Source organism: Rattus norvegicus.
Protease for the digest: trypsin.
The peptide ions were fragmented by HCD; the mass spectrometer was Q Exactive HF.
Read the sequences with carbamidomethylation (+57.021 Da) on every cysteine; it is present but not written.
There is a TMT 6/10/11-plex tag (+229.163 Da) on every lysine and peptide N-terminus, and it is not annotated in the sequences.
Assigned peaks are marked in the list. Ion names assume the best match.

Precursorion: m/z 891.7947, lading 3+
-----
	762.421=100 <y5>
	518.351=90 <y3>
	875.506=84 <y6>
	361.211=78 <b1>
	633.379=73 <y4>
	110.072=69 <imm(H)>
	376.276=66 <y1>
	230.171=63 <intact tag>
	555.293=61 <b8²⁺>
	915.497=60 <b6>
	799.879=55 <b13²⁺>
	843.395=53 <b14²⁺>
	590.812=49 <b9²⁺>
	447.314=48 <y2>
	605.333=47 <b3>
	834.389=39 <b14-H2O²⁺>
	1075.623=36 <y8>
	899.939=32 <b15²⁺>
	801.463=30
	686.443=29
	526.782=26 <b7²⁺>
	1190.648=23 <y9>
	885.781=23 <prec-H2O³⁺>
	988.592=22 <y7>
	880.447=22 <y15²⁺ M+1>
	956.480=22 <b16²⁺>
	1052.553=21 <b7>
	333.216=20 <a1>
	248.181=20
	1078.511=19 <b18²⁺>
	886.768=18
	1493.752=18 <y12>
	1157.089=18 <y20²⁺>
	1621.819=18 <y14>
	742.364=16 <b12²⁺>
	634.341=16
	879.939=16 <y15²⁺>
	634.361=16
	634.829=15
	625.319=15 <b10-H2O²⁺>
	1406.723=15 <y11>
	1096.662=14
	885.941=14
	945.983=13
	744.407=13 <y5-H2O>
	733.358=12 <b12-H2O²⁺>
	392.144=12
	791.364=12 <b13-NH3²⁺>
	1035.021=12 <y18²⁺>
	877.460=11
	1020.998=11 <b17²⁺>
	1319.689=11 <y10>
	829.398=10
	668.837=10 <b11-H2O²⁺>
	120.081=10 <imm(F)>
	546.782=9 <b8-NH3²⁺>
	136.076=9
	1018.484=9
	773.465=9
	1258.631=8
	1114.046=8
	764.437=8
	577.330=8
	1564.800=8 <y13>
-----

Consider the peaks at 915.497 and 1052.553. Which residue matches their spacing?
A difference of 137.056 is observed; it matches histidine (H), residue mass 137.059.

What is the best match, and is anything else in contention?
  MPFPVNHGASSEDSLLQ(+0.98)DAAK | 0.99

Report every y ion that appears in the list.
y1, y2, y3, y4, y5, y6, y7, y8, y9, y10, y11, y12, y13, y14, y15, y18 and y20.